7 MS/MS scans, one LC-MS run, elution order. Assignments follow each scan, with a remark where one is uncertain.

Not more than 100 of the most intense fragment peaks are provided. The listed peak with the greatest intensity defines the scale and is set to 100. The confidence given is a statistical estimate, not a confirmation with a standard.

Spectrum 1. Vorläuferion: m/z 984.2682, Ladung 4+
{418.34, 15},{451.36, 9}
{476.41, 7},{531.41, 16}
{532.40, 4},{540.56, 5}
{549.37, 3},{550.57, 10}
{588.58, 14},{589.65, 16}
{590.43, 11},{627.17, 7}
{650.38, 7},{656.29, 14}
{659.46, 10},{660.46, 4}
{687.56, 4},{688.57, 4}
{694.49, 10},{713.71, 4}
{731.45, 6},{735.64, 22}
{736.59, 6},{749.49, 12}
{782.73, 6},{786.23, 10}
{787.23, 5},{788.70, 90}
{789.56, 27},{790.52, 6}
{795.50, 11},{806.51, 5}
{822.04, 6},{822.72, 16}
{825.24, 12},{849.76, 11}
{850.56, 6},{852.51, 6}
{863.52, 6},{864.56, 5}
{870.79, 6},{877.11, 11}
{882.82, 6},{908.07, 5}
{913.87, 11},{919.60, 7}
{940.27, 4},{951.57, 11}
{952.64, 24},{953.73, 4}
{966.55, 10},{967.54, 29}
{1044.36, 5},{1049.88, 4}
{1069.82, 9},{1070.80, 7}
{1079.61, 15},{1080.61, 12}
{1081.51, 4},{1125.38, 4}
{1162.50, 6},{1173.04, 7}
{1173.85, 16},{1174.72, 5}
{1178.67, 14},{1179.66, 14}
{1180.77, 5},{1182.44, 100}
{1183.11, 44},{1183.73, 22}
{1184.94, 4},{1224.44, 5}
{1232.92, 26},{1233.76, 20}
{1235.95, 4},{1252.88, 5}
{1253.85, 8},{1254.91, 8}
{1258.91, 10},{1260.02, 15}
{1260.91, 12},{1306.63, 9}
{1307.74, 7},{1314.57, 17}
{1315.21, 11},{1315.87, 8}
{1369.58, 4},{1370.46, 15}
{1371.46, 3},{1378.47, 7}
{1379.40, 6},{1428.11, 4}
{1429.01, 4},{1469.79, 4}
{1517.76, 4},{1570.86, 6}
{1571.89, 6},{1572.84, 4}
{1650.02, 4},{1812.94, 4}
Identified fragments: 451.36: y1 +K[+304.2071], 687.56: y3 +VH, 825.24: y9++, 694.49: y13+++, 1069.82: y14++ +G, 1182.44: y16++ +PQ, 1232.92: y17++ +T, 1314.57: y18++ +Y, 1378.47: y19++ +Q, 418.34: b1 +[+304.2071]-I, 531.41: b2 +L, 659.46: b3 +Q, 951.57: b5 +EY, 1079.61: b6 +Q, 1178.67: b7 +V, 1306.63: b8 +Q, 1469.79: b9 +Y, 735.64: b9++, 1570.86: b10 +T, 1650.02: b11-H2O, 788.70: y16+++ or y4, 532.40: b2 13C, 660.46: b3 13C, 1080.61: b6 13C, 1307.74: b8 13C, 1571.89: b10 13C
ID: [+304.2071]-ILQEYQVQYTPQGDSDN[+0.9840]GK[+304.2071]ENQTVHK[+304.2071] as its M+1 isotope
How sure: 80%
Other contenders: [+304.2071]-ILQEYQVQYTPQGDSDNGK[+304.2071]ENQ[+0.9840]TVHK[+304.2071] as its M+1 isotope, 5%; [+304.2071]-ILQEYQVQYTPQGDSDNGK[+304.2071]EN[+0.9840]QTVHK[+304.2071] as its M+1 isotope, 5%
From protein: Glutaminase kidney isoform, mitochondrial (GLS, O94925)
Protein positions: 638-663
Precursor neutral mass: 3933.044 Da (M+1 peak)

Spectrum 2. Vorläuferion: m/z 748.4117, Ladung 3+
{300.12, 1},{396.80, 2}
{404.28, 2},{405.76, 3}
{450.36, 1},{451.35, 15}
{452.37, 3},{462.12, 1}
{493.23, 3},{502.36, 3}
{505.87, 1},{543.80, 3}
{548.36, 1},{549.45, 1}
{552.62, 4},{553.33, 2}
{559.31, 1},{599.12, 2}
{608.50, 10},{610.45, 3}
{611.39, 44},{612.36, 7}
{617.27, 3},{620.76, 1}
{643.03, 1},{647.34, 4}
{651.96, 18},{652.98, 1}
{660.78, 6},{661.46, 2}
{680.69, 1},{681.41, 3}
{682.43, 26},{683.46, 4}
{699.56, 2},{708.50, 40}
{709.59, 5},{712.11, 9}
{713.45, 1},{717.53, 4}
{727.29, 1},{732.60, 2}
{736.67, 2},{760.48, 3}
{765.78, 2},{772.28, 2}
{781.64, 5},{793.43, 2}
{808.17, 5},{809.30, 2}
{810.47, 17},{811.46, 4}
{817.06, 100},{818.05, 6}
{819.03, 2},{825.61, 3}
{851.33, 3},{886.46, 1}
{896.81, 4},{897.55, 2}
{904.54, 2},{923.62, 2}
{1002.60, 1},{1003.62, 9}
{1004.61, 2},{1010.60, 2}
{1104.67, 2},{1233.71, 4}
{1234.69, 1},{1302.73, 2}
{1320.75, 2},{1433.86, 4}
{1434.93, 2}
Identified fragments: 451.35: y1 +K[+304.2071], 611.39: y2 +C[+57.0215], 682.43: y3 +A, 810.47: y4 +Q, 405.76: y4++, 1010.60: y6 +SL, 647.34: b3 +[+304.2071]-VN[+0.9840]Q, 760.48: b4 +I, 1003.62: b7 +GSV, 1104.67: b8 +T, 1233.71: b9 +E, 617.27: b9++, 1320.75: b10 +S, 660.78: b10++, 1433.86: b11 +L, 717.53: b11++, 781.64: b12++ +Q, 817.06: b13++ +A, 543.80: b8-H2O++, 608.50: b9-H2O++, 651.96: b10-H2O++, 708.50: b11-H2O++, 452.37: y1 13C, 612.36: y2 13C, 683.46: y3 13C, 811.46: y4 13C, 1004.61: b7 13C, 1234.69: b9 13C, 1434.93: b11 13C
ID: [+304.2071]-VN[+0.9840]QIGSVTESLQAC[+57.0215]K[+304.2071]
How sure: 85%
Other contenders: [+304.2071]-VN[+0.9840]QIGSVTESIQAC[+57.0215]K[+304.2071], 10%
I/L variants: identical fragment masses.
Precursor neutral mass: 2242.213 Da

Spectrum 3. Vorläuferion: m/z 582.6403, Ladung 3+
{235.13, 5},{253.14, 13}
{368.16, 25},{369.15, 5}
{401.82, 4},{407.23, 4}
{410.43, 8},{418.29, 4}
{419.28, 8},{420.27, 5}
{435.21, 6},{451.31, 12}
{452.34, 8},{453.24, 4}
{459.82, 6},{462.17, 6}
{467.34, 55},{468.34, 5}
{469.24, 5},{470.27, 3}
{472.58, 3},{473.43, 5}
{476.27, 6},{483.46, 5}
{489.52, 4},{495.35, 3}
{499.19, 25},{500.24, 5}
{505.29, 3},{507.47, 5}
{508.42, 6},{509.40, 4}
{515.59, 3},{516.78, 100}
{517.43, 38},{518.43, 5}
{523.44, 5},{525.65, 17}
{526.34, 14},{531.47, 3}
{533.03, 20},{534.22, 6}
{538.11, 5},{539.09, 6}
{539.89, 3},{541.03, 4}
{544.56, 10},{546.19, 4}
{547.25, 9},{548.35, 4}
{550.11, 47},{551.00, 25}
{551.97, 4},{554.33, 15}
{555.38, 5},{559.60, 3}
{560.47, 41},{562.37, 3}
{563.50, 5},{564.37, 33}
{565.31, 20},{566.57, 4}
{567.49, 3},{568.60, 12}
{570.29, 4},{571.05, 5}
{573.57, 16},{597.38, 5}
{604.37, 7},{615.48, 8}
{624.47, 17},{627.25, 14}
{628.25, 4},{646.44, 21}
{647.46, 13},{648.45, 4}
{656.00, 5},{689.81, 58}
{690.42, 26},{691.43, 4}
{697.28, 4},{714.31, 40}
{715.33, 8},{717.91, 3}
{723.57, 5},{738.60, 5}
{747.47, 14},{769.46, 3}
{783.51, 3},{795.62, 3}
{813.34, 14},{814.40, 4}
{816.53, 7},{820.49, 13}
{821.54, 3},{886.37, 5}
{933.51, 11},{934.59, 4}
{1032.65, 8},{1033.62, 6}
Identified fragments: 253.14: y2 +PH, 368.16: y3 +D, 499.19: y4 +M, 627.25: y5 +Q, 714.31: y6 +S, 813.34: y7 +V, 407.23: y7++, 505.29: b2 +[+304.2071]-SI, 604.37: b3 +V, 820.49: b5 +TD, 933.51: b6 +L, 467.34: b6++, 1032.65: b7 +V, 516.78: b7++, 560.47: b8++ +S, 624.47: b9++ +Q, 689.81: b10++ +M, 747.47: b11++ +D, 235.13: y2-H2O, 369.15: y3 13C, 500.24: y4 13C, 628.25: y5 13C, 715.33: y6 13C, 814.40: y7 13C, 821.54: b5 13C, 934.59: b6 13C, 1033.62: b7 13C
ID: [+304.2071]-SIVTDLVSQMDPH
How sure: 90%
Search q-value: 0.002
From protein: Dynamin-like GTPase OPA1, mitochondrial (OPA1, O60313)
Protein positions: 446-458
Precursor neutral mass: 1744.899 Da

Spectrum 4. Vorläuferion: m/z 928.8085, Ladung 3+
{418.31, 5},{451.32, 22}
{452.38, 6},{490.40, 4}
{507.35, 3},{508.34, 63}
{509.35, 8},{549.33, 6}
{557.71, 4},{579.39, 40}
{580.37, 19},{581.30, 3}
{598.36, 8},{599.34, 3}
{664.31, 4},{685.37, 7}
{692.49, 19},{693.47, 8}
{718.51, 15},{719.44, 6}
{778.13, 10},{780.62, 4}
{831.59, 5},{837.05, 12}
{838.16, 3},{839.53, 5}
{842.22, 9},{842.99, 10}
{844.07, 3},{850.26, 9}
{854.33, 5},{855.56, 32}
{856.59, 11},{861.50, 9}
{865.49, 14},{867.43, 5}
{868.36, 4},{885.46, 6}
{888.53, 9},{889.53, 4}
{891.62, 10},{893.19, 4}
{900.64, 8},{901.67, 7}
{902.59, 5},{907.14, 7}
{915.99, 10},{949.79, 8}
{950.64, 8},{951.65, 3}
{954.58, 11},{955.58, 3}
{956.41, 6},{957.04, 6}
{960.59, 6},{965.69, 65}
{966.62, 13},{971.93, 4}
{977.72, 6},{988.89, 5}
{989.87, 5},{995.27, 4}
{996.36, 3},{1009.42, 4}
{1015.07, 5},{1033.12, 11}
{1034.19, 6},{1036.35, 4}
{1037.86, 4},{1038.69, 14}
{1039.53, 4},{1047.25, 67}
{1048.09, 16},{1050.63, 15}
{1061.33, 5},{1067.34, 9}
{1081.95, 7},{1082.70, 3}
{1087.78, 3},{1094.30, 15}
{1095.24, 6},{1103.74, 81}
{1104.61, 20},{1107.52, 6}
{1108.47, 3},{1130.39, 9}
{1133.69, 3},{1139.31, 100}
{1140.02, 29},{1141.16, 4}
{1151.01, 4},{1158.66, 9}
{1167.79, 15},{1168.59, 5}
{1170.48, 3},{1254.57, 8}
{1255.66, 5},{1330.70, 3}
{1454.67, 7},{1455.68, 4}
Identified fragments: 451.32: y1 +K[+304.2071], 508.34: y2 +G, 579.39: y3 +A, 692.49: y4 +I, 855.56: y5 +Y, 954.58: y6 +V, 1158.66: y8 +GF, 1330.70: y10 +DG, 839.53: y13++ +M[+15.9949]SL, 418.31: b1 +[+304.2071]-I, 549.33: b2 +M, 664.31: b3 +N[+0.9840], 1107.52: b8, 1254.57: b9 +M[+15.9949], 1454.67: b11 +SL, 842.22: b14++ +DGG, 915.99: b15++ +F, 965.69: b16++ +V, 1047.25: b17++ +Y, 1103.74: b18++ +I, 1139.31: b19++ +A, 1167.79: b20++ +G, 452.38: y1 13C, 509.35: y2 13C, 580.37: y3 13C, 693.47: y4 13C, 856.59: y5 13C, 955.58: y6 13C, 1108.47: b8 13C, 1255.66: b9 13C, 1455.68: b11 13C
ID: [+304.2071]-IMN[+0.9840]GEADAM[+15.9949]SLDGGFVYIAGK[+304.2071]
How sure: 95%
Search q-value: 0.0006
From protein: Serotransferrin (TF, P02787)
Protein positions: 400-420
Precursor neutral mass: 2783.404 Da

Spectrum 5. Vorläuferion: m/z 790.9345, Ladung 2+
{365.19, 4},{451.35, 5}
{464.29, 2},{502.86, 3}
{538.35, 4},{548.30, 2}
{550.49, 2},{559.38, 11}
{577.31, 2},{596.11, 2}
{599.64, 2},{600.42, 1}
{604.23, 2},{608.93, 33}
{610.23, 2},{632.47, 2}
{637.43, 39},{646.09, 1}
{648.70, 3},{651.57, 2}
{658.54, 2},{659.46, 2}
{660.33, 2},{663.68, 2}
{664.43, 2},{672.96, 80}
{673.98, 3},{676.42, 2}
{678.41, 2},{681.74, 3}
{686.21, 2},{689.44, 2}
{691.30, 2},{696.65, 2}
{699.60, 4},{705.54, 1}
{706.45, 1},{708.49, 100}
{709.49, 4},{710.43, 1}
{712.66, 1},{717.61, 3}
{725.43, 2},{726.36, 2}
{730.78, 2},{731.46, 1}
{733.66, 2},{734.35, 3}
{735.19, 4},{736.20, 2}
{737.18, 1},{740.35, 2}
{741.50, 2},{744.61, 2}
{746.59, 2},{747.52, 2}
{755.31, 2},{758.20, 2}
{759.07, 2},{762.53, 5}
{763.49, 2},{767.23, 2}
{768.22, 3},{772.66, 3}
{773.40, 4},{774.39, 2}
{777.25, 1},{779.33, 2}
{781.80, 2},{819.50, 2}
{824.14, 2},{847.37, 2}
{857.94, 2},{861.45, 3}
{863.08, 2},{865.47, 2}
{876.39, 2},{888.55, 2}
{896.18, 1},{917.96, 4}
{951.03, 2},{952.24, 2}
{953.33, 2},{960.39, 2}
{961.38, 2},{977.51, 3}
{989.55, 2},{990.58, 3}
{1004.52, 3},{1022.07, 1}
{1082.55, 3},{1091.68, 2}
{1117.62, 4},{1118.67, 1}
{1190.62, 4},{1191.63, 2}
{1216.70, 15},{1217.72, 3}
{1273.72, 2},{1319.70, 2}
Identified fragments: 365.19: y4, 819.50: y8, 762.53: b4, 1004.52: b6 +NQ, 1117.62: b7 +L, 1216.70: b8 +V, 559.38: y6-H2O, 734.35: a4, 763.49: b4 13C, 1118.67: b7 13C, 1217.72: b8 13C
ID: [+304.2071]-ENTLNQLVGAAF
How sure: 90%
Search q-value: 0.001
From protein: Methylmalonate-semialdehyde/malonate-semialdehyde dehydrogenase [acylating], mitochondrial (ALDH6A1, Q02252)
Protein positions: 299-310
Precursor neutral mass: 1579.854 Da

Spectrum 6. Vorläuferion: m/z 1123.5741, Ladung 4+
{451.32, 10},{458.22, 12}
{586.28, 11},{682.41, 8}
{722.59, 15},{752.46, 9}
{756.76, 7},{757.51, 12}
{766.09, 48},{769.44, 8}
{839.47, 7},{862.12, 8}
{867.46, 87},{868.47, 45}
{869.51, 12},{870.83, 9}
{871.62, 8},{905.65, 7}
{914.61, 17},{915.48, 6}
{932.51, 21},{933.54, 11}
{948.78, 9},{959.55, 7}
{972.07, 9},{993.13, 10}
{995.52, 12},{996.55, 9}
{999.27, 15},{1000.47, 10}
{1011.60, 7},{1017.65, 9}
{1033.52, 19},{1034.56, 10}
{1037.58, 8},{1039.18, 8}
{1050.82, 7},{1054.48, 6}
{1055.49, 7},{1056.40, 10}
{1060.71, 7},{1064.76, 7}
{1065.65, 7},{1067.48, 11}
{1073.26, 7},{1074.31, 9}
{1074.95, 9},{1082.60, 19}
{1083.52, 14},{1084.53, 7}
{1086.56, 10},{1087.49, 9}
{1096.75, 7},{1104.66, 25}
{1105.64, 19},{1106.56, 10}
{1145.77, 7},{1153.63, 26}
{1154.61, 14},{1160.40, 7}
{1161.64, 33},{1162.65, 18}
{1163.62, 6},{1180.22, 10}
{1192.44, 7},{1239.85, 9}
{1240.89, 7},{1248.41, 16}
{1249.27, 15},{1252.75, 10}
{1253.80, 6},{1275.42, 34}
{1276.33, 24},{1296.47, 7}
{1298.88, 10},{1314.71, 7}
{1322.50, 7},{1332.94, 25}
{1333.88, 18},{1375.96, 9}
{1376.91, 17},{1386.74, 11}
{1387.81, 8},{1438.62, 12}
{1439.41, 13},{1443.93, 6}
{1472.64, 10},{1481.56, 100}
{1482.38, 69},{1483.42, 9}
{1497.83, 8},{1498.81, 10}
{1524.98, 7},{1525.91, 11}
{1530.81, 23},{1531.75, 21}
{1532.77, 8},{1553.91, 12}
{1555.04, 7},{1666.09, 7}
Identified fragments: 458.22: y4, 586.28: y5 +Q, 867.46: y8 +PAL, 995.52: y9 +Q, 1082.60: y10 +S, 1153.63: y11 +A, 1252.75: y12 +V, 999.27: y19++, 1055.49: y20++ +I, 1275.42: y24++, 1332.94: y25++ +D, 1481.56: y28++ +PLS, 1524.98: y29++ +S, 1666.09: y32++ +PQG, 769.44: b4, 932.51: b5 +Y, 1033.52: b6 +T, 1104.66: b7 +A, 1161.64: b8 +G, 1386.74: b10 +PQ, 1530.81: b12 +GS, 766.09: b12++, 1248.41: b21++, 1298.88: b22++ +T, 1065.65: y10-NH3, 1086.56: b7-H2O, 914.61: b5-H2O or b15++, 868.47: y8 13C, 933.54: b5 13C, 996.55: y9 13C, 1034.56: b6 13C, 1083.52: y10 13C, 1105.64: b7 13C, 1154.61: y11 13C, 1162.65: b8 13C, 1253.80: y12 13C, 1387.81: b10 13C, 1531.75: b12 13C
ID: [+304.2071]-YTLSYTAGPQGSPLSDPDVQITGN[+0.9840]NIMLVASQPALQGPER
How sure: 40%
Other contenders: [+304.2071]-YTLSYTAGPQGSPLSDPDVQITGNN[+0.9840]IMLVASQPALQGPER, 35%; [+304.2071]-YTLSYTAGPQGSPLSDPDVQITGNNIMLVASQ[+0.9840]PALQGPER, 10%
The fragments leave the site open.
Precursor neutral mass: 4490.267 Da

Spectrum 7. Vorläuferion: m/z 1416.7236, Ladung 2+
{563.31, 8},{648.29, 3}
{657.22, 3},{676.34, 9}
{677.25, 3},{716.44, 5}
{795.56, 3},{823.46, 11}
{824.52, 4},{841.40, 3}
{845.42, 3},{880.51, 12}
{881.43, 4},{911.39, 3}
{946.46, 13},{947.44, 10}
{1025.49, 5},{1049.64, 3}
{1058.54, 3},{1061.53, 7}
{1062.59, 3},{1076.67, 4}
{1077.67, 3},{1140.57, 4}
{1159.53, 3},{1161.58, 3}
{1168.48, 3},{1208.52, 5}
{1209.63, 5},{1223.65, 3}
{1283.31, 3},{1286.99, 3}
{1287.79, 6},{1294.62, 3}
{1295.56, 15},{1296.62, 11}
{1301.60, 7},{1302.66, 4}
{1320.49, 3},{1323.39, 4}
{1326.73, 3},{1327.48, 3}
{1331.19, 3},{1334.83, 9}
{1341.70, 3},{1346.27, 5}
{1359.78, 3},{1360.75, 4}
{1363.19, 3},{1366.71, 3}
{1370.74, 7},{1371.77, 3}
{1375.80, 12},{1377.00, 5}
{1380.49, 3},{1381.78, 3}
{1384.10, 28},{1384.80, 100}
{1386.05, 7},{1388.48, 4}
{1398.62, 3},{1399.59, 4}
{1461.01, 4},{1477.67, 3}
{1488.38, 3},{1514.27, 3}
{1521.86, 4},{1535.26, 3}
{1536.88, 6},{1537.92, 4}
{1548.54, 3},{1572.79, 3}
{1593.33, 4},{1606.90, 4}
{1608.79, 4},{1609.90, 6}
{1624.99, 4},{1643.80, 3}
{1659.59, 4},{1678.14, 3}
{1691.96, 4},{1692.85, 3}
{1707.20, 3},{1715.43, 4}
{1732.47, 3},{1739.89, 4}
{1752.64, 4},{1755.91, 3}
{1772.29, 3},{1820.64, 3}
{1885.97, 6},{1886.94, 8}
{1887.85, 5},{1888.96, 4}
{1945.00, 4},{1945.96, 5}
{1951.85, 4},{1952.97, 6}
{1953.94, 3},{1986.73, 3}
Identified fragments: 716.44: y6, 845.42: y7 +E, 946.46: y8 +T, 1061.53: y9 +D, 1208.52: y10 +F, 1295.56: y11 +S, 1521.86: y13 +IL, 1608.79: y14 +S, 1755.91: y15 +M[+15.9949], 563.31: b2 +[+304.2071]-EE, 676.34: b3 +I, 823.46: b4 +F, 880.51: b5 +G, 1076.67: b7 +PV, 1223.65: b8 +M[+15.9949], 1536.88: b11 +SIL, 1885.97: b14 +SFD, 1058.54: b7-H2O, 795.56: a4, 677.25: b3 13C, 824.52: b4 13C, 881.43: b5 13C, 1062.59: y9 13C, 1077.67: b7 13C, 1209.63: y10 13C, 1296.62: y11 13C, 1537.92: b11 13C, 1886.94: b14 13C
ID: [+304.2071]-EEIFGPVM[+15.9949]SILSFDTEAEVLER as its M+1 isotope
How sure: 98%
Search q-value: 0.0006
From protein: 4-trimethylaminobutyraldehyde dehydrogenase (ALDH9A1, P49189)
Protein positions: 390-411
Precursor neutral mass: 2831.433 Da (M+1 peak)

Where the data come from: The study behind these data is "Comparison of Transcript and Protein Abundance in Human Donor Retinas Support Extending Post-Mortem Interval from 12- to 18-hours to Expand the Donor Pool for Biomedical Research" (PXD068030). The sample comes from Homo sapiens. Recorded for this sample: material: retina (macular punch inferior to fovea); mixed in multiplex: post-mortem interval 12 h and 18 h, 7 donors; fraction: high pH fraction 27% acetonitrile. The proteins underwent trypsin digestion. For these measurements the instrument was Orbitrap Eclipse and fragmentation was done by CID. The fragment scans are low resolution (about ±0.5 m/z).